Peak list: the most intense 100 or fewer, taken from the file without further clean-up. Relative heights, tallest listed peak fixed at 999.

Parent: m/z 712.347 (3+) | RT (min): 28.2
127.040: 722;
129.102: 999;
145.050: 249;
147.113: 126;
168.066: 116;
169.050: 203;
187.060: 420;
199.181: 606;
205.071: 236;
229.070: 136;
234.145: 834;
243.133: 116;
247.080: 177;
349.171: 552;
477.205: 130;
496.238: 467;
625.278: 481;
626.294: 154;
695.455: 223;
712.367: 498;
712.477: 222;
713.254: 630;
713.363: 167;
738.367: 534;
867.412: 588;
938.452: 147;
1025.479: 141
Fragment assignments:
| m/z | ion |
|---|---|
| 147.113 | y1 |
| 234.145 | y2 |
| 349.171 | y3 |
| 496.238 | y4 |
| 625.278 | y5 |
| 738.367 | y6 |
| 867.412 | y7 |
| 938.452 | y8 |
| 1025.479 | y9 |
| 129.102 | y1-18 |
| 626.294 | b14-17^2 |
| 199.181 | a2 |
| 243.133 | int(EI) |
Proposed sequence: LIKGPSGNDGGNSAEIEFDSK
Confidence: 90%
Mods: none
Formula: C90H143N25O35
Calculated monoisotopic mass: 2134.0178 Da
Share of listed intensity explained: 58%
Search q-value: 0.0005
From protein: GPI anchored protein, putative (AFUA_4G09600, Q4WPK6)
Precursor neutral mass: 2134.019 Da
Cleavage: one end was not made by the enzyme
Order taken from the database: L1-N12

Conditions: enzyme=trypsin. Instrument for these spectra: Q Exactive.